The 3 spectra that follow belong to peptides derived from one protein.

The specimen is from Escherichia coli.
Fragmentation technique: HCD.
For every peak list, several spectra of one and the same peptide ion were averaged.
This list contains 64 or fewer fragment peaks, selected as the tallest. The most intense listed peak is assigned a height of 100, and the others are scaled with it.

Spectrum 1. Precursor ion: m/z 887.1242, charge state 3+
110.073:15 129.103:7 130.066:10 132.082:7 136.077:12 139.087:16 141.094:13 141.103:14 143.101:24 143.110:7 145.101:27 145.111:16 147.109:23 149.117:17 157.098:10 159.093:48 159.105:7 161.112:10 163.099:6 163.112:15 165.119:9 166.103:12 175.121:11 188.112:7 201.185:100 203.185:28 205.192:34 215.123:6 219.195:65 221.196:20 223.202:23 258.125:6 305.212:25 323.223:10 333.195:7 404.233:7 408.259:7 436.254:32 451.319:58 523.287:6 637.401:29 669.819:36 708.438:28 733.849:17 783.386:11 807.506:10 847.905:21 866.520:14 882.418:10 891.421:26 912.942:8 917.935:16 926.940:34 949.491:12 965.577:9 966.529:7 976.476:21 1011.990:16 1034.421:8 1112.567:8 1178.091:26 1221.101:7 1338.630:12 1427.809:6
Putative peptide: [+304.2054]-MSTWRPC[+57.0215]DQVESAVAWK[+304.2054]
Estimated confidence: 0.99
Fragment assignments:
m/z 159.09: Imm-W
m/z 258.13: internal-AW
m/z 305.21: whole tag
m/z 408.26: a1
m/z 436.25: b1
m/z 451.32: y1
m/z 523.29: b2
m/z 637.40: y2
m/z 669.82: b8++
m/z 708.44: y3
m/z 733.85: b9++
m/z 783.39: b10++
m/z 807.51: y4
m/z 847.91: b11++
m/z 882.42: b12-H2O++
m/z 891.42: b12++
m/z 917.94: b13-H2O++
m/z 926.94: b13++
m/z 949.49: b5-NH3
m/z 965.58: y6
m/z 976.48: b14++
m/z 1011.99: b15++
m/z 1112.57: y16++
m/z 1338.63: b8

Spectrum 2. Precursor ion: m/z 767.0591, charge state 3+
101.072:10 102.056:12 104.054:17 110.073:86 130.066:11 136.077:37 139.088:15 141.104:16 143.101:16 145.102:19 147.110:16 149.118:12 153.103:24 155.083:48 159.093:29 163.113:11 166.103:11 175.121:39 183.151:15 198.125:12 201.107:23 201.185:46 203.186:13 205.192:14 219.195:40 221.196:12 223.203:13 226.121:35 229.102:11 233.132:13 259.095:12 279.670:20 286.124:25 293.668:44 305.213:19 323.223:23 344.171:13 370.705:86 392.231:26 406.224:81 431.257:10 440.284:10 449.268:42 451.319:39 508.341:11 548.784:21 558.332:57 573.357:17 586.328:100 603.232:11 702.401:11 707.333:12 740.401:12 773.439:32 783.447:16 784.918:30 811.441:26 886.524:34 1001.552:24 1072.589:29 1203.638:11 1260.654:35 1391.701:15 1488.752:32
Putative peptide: [+304.2054]-SGHPGAPMGMADIAEVLWR
Estimated confidence: 0.99
Fragment assignments:
m/z 102.06: Imm-E
m/z 104.05: Imm-M
m/z 110.07: Imm-H
m/z 155.08: internal-PG
m/z 159.09: Imm-W
m/z 175.12: y1
m/z 201.11: internal-PM-CO
m/z 226.12: internal-PGA
m/z 229.10: internal-PM
m/z 286.12: internal-PMG
m/z 293.67: b3++
m/z 305.21: whole tag
m/z 344.17: y2-NH3
m/z 370.71: b5++
m/z 406.22: b6++
m/z 431.26: b2-H2O
m/z 449.27: b2
m/z 548.78: b9++
m/z 558.33: a3
m/z 573.36: y4
m/z 586.33: b3
m/z 603.23: internal-PMGMAD
m/z 702.40: y5
m/z 707.33: b12++
m/z 740.40: b5
m/z 773.44: y6
m/z 783.45: a6
m/z 811.44: b6
m/z 886.52: y7
m/z 1001.55: y8
m/z 1072.59: y9
m/z 1203.64: y10
m/z 1260.65: y11
m/z 1391.70: y12
m/z 1488.75: y13

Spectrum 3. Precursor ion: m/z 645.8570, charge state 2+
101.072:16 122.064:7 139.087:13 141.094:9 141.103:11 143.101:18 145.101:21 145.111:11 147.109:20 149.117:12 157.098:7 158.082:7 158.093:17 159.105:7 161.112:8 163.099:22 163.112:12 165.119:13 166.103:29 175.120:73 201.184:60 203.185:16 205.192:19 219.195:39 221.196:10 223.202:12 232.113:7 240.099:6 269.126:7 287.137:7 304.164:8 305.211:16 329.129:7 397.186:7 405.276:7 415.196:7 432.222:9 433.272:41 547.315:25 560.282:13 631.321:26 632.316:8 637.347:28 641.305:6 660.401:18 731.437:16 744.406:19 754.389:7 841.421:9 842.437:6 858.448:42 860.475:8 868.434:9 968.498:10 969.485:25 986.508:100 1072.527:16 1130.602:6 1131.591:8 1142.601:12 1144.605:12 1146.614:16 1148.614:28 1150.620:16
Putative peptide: [+304.2054]-QNLAQQER
Estimated confidence: 0.99
Fragment assignments:
m/z 101.07: Imm-Q
m/z 158.09: y1-NH3
m/z 175.12: y1
m/z 287.14: y2-NH3
m/z 304.16: y2
m/z 305.21: whole tag
m/z 405.28: a1
m/z 415.20: y3-NH3
m/z 432.22: y3
m/z 433.27: b1
m/z 547.32: b2
m/z 560.28: y4
m/z 631.32: y5
m/z 632.32: y5 iso1
m/z 637.35: parent-NH3++
m/z 660.40: b3
m/z 731.44: b4
m/z 744.41: y6
m/z 841.42: y7-NH3
m/z 842.44: y7-NH3 iso1
m/z 858.45: y7

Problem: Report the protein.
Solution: Transketolase 1 (tktA, P27302).

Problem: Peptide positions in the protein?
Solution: SGHPGAPMGMADIAEVLWR (24-42), MSTWRPCDQVESAVAWK (488-504), QNLAQQER (521-528).

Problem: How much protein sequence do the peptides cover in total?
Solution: The protein has 663 residues and they cover 44 of them (7%).